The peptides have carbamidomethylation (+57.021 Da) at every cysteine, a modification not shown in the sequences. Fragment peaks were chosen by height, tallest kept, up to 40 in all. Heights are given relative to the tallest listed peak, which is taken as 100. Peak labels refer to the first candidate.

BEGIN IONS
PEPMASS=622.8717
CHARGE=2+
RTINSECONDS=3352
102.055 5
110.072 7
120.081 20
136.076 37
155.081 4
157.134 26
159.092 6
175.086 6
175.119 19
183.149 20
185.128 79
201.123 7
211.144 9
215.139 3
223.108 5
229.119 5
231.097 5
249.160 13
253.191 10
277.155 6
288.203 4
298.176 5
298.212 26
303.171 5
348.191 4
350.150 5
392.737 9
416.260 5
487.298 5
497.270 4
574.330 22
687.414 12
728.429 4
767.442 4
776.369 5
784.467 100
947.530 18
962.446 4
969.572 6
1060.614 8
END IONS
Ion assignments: 175.119: y1 +R, 288.203: y2 +I, 416.260: y4 +GA, 487.298: y5 +A, 574.330: y6 +S, 687.414: y7 +L, 784.467: y8 +P, 392.737: y8++, 947.530: y9 +Y, 1060.614: y10 +L, 185.128: b2 +IA, 298.212: b3 +L, 767.442: y8-NH3, 157.134: a2, 183.149: int PL-CO, 201.123: int LS, 211.144: int PL, 249.160: int LY-CO, 277.155: int LY, 298.176: int PLS, 348.191: int ALY, 497.270: int PLSAGA, 136.076: Y immonium
Proposed peptide: IALYPLSAGAIR
P(correct): 99%
Modifications: none; Mass error: -0.0 ppm; Explained intensity: 81%; Backbone bonds with an ion: 9 of 11; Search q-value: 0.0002; Source protein: Inner membrane protein-like (Synpcc7942_1617, Q31MS2); Neutral mass: 1243.729 Da

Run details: The sample is from Synechococcus elongatus PCC 7942 = FACHB-805. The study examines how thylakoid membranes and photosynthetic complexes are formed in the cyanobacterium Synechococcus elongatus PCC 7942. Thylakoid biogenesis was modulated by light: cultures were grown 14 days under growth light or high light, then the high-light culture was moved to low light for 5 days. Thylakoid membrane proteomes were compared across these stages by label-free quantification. Sample details: strain: PCC 7942; material: isolated thylakoid membranes; genotype: wild type; medium: BG11; treatment: growth light (40 µmol photons m-2 s-1); time: 14 days. Peptides were produced with trypsin as the protease. MS instrument: Q Exactive.